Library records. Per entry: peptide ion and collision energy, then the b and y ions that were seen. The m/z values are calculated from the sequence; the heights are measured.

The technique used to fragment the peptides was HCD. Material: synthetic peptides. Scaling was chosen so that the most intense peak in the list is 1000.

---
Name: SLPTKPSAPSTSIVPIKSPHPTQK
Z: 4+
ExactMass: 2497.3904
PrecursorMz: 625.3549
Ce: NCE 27
moz: [766.765, 566.827, 201.123, 986.547, 572.993, 616.362, 1132.647, 716.420, 700.732, 473.272, 658.034, 858.986, 810.459, 794.416, 782.441, 534.290, 672.904, 707.383, 378.221, 922.510, 461.759, 1067.573, 734.414, 511.631, 411.243, 477.949, 397.711, 1050.594, 577.806, 938.020, 275.171, 1231.716, 147.113, 894.504, 610.331, 518.301, 1154.605, 1035.595, 354.195, 440.250, 596.672, 732.409, 305.669, 540.642, 376.219, 298.176, 966.525, 634.348, 527.319, 1267.689, 237.140, 676.049, 448.938, 711.404]
intensity: [1000, 709, 285, 240, 223, 198, 124, 94, 87, 85, 81, 77, 61, 60, 58, 55, 49, 42, 41, 38, 30, 26, 25, 23, 19, 18, 15, 14, 13, 12, 12, 10, 9, 9, 9, 8, 8, 8, 7, 7, 6, 6, 5, 5, 5, 5, 4, 4, 4, 3, 3, 3, 3, 3]
label: ["y22+++", "y10++", "b2+", "y19++", "y16+++", "y11++", "y10+", "y13++", "y20+++", "y4+", "y19+++", "y16++", "y15++", "y7+", "b8+", "b11++", "y12++", "y6+", "y10+++", "y8+", "y8++", "b11+", "y21+++", "y14+++", "y11+++", "y13+++", "y7++", "y20++", "b12++", "y18++", "y2+", "y11+", "y1+", "y17++", "y5+", "y9++", "b12+", "y9+", "y6++", "b9++", "y17+++", "b15++", "y5++", "y15+++", "y3+", "b3+", "b10+", "b13++", "b5+", "b13+", "y4++", "b20+++", "y12+++", "b7+"]

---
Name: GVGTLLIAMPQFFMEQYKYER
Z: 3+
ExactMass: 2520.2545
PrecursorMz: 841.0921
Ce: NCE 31
moz: [833.390, 934.429, 898.910, 990.971, 1665.773, 1047.513, 1293.593, 1146.525, 315.166, 1015.484, 1440.662, 467.225, 175.119, 157.097, 428.250, 886.442, 541.334, 214.119, 1568.720, 595.320, 758.383, 720.834, 784.864, 1104.055, 654.419, 304.162]
intensity: [1000, 284, 218, 194, 183, 144, 113, 93, 85, 74, 73, 69, 60, 55, 54, 53, 51, 48, 42, 39, 39, 38, 33, 31, 28, 22]
label: ["y12++", "y14++", "y13++", "y15++", "y12+", "y16++", "y9+", "y8+", "b4+", "y7+", "y10+", "y3+", "y1+", "b2+", "b5+", "y6+", "b6+", "b3+", "y11+", "y4+", "y5+", "y10++", "y11++", "y17++", "b7+", "y2+"]

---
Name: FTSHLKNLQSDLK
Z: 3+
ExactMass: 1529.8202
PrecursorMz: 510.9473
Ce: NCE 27
moz: [260.197, 636.323, 641.859, 692.383, 462.256, 147.113, 598.343, 249.123, 590.314, 817.441, 586.298, 703.398, 945.536, 471.264, 473.214, 414.722, 714.393, 941.520, 578.809, 357.700, 535.293]
intensity: [1000, 931, 861, 698, 316, 247, 225, 168, 162, 137, 104, 103, 66, 60, 54, 54, 52, 28, 25, 22, 20]
label: ["y2+", "b11++", "y11++", "y12++", "y4+", "y1+", "y10++", "b2+", "y5+", "y7+", "b5+", "y6+", "y8+", "b8++", "b4+", "b7++", "b6+", "b8+", "b10++", "b6++", "b9++"]

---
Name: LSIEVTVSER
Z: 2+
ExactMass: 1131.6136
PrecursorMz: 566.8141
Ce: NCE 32
moz: [819.421, 201.123, 690.378, 591.310, 1019.537, 932.505, 175.119, 391.194, 490.262, 443.250, 410.214, 314.207, 510.272, 466.756, 304.162]
intensity: [1000, 980, 811, 681, 380, 361, 185, 150, 149, 109, 39, 28, 27, 19, 18]
label: ["y7+", "b2+", "y6+", "y5+", "y9+", "y8+", "y1+", "y3+", "y4+", "b4+", "y7++", "b3+", "y9++", "y8++", "y2+"]

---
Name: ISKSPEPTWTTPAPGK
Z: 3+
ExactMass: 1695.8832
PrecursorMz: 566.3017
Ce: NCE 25
moz: [469.277, 671.372, 570.325, 857.452, 301.187, 792.407, 528.280, 642.346, 420.727, 840.446, 513.766, 429.229, 370.203, 748.891, 201.123, 564.290, 958.499, 416.250, 235.142, 285.666, 1026.526, 641.327, 1055.552, 329.218, 684.843, 321.676, 372.224, 614.814, 739.398, 204.134, 698.859, 513.303, 336.190, 147.113]
intensity: [1000, 973, 552, 542, 529, 483, 454, 416, 369, 361, 233, 198, 183, 176, 141, 126, 126, 100, 97, 90, 88, 69, 61, 57, 56, 51, 47, 46, 25, 25, 22, 17, 16, 11]
label: ["y5+", "y7+", "y6+", "y8+", "y3+", "y15++", "y10++", "b6+", "b8++", "b8+", "b9++", "y8++", "b7++", "y14++", "b2+", "b10++", "y9+", "b4+", "y5++", "y6++", "b9+", "y12++", "y10+", "b3+", "y13++", "b6++", "y4+", "b11++", "b7+", "y2+", "b13++", "b5+", "y7++", "y1+"]

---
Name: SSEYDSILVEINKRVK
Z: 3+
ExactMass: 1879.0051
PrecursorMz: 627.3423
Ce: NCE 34
moz: [788.956, 707.425, 886.547, 649.911, 853.478, 175.071, 985.615, 549.853, 1098.699, 757.504, 644.420, 493.311, 606.395, 304.114, 896.994, 147.113, 402.282, 443.777, 530.377, 1211.783, 379.256, 246.181, 1298.815, 582.204, 1413.842, 467.177, 322.714]
intensity: [1000, 783, 599, 520, 503, 502, 498, 468, 394, 259, 254, 207, 205, 160, 137, 119, 110, 95, 79, 49, 41, 39, 37, 23, 22, 20, 12]
label: ["y13++", "y12++", "y7+", "y11++", "y14++", "b2+", "y8+", "y9++", "y9+", "y6+", "y5+", "y8++", "y10++", "b3+", "y15++", "y1+", "y3+", "y7++", "y4+", "y10+", "y6++", "y2+", "y11+", "b5+", "y12+", "b4+", "y5++"]

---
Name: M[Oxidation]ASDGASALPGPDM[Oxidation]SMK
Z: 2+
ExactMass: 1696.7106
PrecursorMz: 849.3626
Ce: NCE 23
moz: [878.375, 820.351, 991.459, 1149.528, 707.266, 1062.496, 549.197, 219.080, 775.845, 1220.565, 421.139, 1392.613, 781.322, 306.112]
intensity: [1000, 375, 160, 120, 80, 71, 70, 70, 60, 30, 27, 21, 20, 19]
label: ["y8+", "b9+", "y9+", "y11+", "b8+", "y10+", "b6+", "b2+", "y16++", "y12+", "b4+", "y14+", "y7+", "b3+"]

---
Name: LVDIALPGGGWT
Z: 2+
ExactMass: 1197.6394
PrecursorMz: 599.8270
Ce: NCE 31
moz: [328.187, 213.160, 574.262, 441.271, 687.346, 758.383, 120.066]
intensity: [1000, 520, 343, 104, 76, 37, 24]
label: ["b3+", "b2+", "y6+", "b4+", "y7+", "y8+", "y1+"]

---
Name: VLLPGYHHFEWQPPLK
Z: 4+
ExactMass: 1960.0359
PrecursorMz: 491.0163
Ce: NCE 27
moz: [545.940, 454.302, 818.407, 213.160, 583.635, 769.881, 357.250, 227.655, 597.309, 591.309, 147.113, 768.440, 897.483, 690.348, 659.838, 326.244, 1044.551, 754.378, 260.197, 582.361, 741.370, 460.568, 1181.610, 522.779, 1193.610]
intensity: [1000, 635, 585, 305, 233, 159, 99, 82, 66, 53, 52, 48, 45, 44, 43, 40, 27, 24, 22, 20, 20, 16, 10, 9, 7]
label: ["y13+++", "y4+", "y13++", "b2+", "y14+++", "y12++", "y3+", "y4++", "b10++", "y9++", "y1+", "y6+", "y7+", "b11++", "y10++", "b3+", "y8+", "b12++", "y2+", "y5+", "y11++", "b11+++", "y9+", "y8++", "b10+"]

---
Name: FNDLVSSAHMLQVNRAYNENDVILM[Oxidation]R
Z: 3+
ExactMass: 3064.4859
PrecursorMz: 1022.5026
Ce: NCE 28
moz: [1239.105, 377.146, 1288.639, 1116.554, 490.230, 1195.589, 1152.073, 1048.025, 1152.545, 982.505, 262.119, 589.298, 175.119, 1402.695, 647.391, 971.458, 1345.181, 925.963, 861.933]
intensity: [1000, 783, 441, 402, 328, 295, 239, 209, 201, 192, 145, 118, 109, 107, 92, 91, 88, 87, 79]
label: ["y21++", "b3+", "y22++", "y18++", "b4+", "y20++", "y19++", "y17++", "b20++", "y16++", "b2+", "b5+", "y1+", "y24++", "y5+", "b9+", "y23++", "y15++", "y14++"]

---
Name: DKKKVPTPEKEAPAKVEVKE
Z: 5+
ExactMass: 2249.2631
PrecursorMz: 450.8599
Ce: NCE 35
moz: [450.263, 300.197, 276.155, 485.268, 148.060, 300.511, 375.224, 451.258, 504.266, 399.248, 727.398, 485.782, 244.129, 603.335, 599.388, 500.319, 372.224, 551.302, 614.351, 250.663, 518.951, 302.171, 512.295, 731.430, 899.520, 366.219, 401.737, 550.303, 348.724, 802.467, 576.343, 427.578, 507.287, 447.774, 409.903, 676.383, 797.488, 970.557, 777.922, 678.872, 483.608, 760.428, 549.986, 640.864, 1099.599, 824.475, 1023.583, 324.190, 1227.694]
intensity: [1000, 677, 640, 631, 561, 371, 365, 333, 303, 297, 289, 285, 252, 232, 222, 151, 150, 135, 128, 122, 119, 112, 109, 105, 101, 95, 92, 85, 81, 76, 71, 52, 51, 50, 47, 45, 45, 42, 39, 38, 33, 31, 29, 27, 23, 18, 14, 10, 10]
label: ["y8++", "b5++", "y2+", "y13+++", "y1+", "y8+++", "y3+", "b12+++", "y4+", "b7++", "y13++", "y9++", "b2+", "y5+", "b5+", "b4+", "b3+", "y15+++", "y11++", "b4++", "y14+++", "y5++", "b9++", "y6+", "y8+", "y6++", "y7++", "y10++", "b6++", "y7+", "b10++", "b11+++", "b14+++", "b8++", "y11+++", "b12++", "b7+", "y9+", "y14++", "y12++", "b13+++", "b14++", "b15+++", "b11++", "y10+", "b15++", "b9+", "y9+++", "y11+"]

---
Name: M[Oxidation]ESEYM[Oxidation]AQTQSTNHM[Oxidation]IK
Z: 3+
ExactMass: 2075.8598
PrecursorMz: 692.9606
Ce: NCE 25
moz: [900.898, 277.085, 792.861, 637.812, 711.329, 857.382, 965.419, 538.264, 364.117, 846.414, 1075.520, 602.293, 974.472, 493.160, 759.382, 803.259, 423.711, 147.113, 656.223, 544.291, 407.232, 487.740, 874.296, 260.197, 1002.354, 658.334, 1274.616, 835.825, 380.195, 1203.579]
intensity: [1000, 454, 325, 260, 236, 232, 148, 122, 117, 111, 105, 96, 71, 62, 59, 49, 49, 45, 44, 38, 36, 34, 31, 30, 23, 20, 20, 16, 13, 12]
label: ["y15++", "b2+", "y13++", "y11++", "y12++", "y14++", "y16++", "y9++", "b3+", "y7+", "y9+", "y10++", "y8+", "b4+", "y6+", "b6+", "y7++", "y1+", "b5+", "y4+", "y3+", "y8++", "b7+", "y2+", "b8+", "y5+", "y11+", "b14++", "y6++", "y10+"]